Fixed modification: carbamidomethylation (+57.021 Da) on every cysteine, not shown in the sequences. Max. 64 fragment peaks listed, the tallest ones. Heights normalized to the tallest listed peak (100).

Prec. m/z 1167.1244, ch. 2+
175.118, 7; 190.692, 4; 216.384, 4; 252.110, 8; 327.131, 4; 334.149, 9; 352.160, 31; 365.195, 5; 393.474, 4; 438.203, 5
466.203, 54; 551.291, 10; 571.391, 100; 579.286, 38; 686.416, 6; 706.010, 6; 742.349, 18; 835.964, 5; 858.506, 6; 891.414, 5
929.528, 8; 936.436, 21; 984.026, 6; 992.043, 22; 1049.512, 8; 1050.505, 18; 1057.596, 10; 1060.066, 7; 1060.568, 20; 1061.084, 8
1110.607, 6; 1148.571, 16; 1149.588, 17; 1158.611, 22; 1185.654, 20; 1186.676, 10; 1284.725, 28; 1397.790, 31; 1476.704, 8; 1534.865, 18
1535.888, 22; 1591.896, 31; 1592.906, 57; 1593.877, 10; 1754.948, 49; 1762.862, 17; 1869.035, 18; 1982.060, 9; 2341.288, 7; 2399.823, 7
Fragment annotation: 175.118 = y1 +R; 571.391 = y5; 686.416 = y6 +D; 858.506 = y8 +TA; 1057.596 = y10 +QA; 1185.654 = y11 +Q; 1284.725 = y12 +V; 1534.865 = y14 +HL; 1591.896 = y15 +G; 1754.948 = y16 +Y; 1982.060 = y18 +NI; 1060.066 = y19 2+ +H; 352.160 = b3 +DVH; 466.203 = b4 +N; 579.286 = b5 +I; 742.349 = b6 +Y; 936.436 = b8 +GH; 1049.512 = b9 +L; 1148.571 = b10 +V; 334.149 = b3-H2O; 551.291 = a5; 1158.611 = parent-NH3 2+; 252.110 = internal HN; 365.195 = internal HNI; 1592.906 = y15 iso1
Putative peptide: DVHNIYGHLVQQATADGLILR - very strong, 99%
Modified residues: none; Chemical formula: C103H165N31O31; Calculated mass: 2332.2288 Da; Intensity explained: 68%; From protein: Glucosidase II subunit alpha (MEDL_10364, A0A8S3QER1); Residues: 541-561; Measured neutral mass: 2332.234 Da; Residues whose order the peaks leave open: D1-V2, Q12-A13, T14-A15, G17-L20

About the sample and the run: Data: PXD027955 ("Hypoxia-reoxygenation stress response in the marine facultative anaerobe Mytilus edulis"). The biological source of the sample is Mytilus edulis. Peptides were produced with trypsin as the protease. Run on Q Exactive.